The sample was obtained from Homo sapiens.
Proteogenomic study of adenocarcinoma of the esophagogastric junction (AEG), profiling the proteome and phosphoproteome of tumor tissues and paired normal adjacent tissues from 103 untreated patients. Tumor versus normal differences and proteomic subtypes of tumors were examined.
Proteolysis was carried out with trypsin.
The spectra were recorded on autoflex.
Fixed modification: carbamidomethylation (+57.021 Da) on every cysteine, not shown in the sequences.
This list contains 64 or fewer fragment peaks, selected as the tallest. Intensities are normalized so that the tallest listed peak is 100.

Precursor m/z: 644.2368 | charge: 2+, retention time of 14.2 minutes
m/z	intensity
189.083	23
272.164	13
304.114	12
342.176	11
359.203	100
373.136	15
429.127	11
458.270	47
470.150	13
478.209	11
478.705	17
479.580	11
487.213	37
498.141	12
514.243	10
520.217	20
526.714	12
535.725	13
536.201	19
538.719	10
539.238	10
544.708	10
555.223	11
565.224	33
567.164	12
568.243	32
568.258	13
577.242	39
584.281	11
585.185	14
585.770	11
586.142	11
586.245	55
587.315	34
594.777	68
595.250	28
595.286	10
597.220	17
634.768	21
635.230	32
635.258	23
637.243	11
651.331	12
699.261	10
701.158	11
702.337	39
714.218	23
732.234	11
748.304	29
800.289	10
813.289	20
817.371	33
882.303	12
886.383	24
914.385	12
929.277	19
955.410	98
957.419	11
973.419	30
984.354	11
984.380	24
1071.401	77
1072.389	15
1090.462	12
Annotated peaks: 342.176: y3-NH3, 359.203: y3, 458.270: y4, 587.315: y5, 595.250: precursor-H3PO4^2+, 635.230: precursor-H2O^2+, 701.158: b6, 732.234: b7-H3PO4, 929.277: b8
Sequence: S[+79.9663]GS[+79.9663]PDPEVPSR, probability 85%
Chemical formula: C46H76N14O25P2
Intensity explained: 20%
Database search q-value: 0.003
Protein: EZH inhibitory protein (EZHIP, Q86X51)
Protein positions: 385-395
Taxon: Homo sapiens
Neutral mass: 1286.459 Da